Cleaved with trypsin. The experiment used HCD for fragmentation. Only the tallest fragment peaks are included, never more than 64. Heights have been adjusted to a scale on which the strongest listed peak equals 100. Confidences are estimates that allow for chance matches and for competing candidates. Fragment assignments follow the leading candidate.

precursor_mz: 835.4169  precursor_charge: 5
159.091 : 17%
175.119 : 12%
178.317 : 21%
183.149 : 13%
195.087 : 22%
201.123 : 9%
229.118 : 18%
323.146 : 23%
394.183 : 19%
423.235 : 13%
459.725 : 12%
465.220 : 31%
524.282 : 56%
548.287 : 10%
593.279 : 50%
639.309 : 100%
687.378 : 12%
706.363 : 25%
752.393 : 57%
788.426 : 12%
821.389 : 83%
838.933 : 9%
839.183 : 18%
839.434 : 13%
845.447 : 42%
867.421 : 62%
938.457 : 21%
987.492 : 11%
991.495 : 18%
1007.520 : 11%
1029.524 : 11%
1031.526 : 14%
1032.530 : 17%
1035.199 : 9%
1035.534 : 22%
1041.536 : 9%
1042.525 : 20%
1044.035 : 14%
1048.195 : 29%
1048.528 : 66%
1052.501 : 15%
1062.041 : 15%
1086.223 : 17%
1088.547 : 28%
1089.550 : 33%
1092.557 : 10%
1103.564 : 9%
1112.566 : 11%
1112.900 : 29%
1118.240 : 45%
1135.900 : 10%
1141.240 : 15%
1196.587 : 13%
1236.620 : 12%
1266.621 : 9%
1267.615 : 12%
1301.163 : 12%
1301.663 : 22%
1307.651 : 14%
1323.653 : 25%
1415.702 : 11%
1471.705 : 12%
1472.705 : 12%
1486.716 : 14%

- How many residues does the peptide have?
  It has 38 residues.

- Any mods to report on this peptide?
  Nope.

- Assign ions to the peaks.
  y1 +R = 175.119, y3 +TF = 423.235, y4 +T = 524.282, y5 +D = 639.309, y6 +L = 752.393, y7 +D = 867.421, y8 +A = 938.457, y9 +N = 1052.501, y11 +LT = 1266.621, y12 +G = 1323.653, y13 +Y = 1486.716, y26 3+ = 991.495, y28 3+ +GL = 1048.195, y30 3+ +PL = 1118.240, b2 +GH = 195.087, b3 +Q = 323.146, b4 +A = 394.183, b5 +A = 465.220, b6 +Q = 593.279, b7 +L = 706.363, b8 +D = 821.389, b9 2+ +P = 459.725, b10 +L = 1031.526, b11 +G = 1088.547, b20 2+ = 1062.041, b28 3+ = 1007.520, b32 3+ = 1141.240, int(LS) = 201.123, int(LD) = 229.118, immonium W = 159.091, b10 isotope = 1032.530, y28 3+ isotope = 1048.528, b11 isotope = 1089.550, y11 isotope = 1267.615

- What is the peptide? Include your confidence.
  {"GHQAAQLDPLGLWQRPAPADLSINHYGLTNADLDTTFR": "highly likely, 90%"}

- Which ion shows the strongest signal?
  For m/z 639.309, the assignment is y5: the last 5 residues (DTTFR), charge 1+.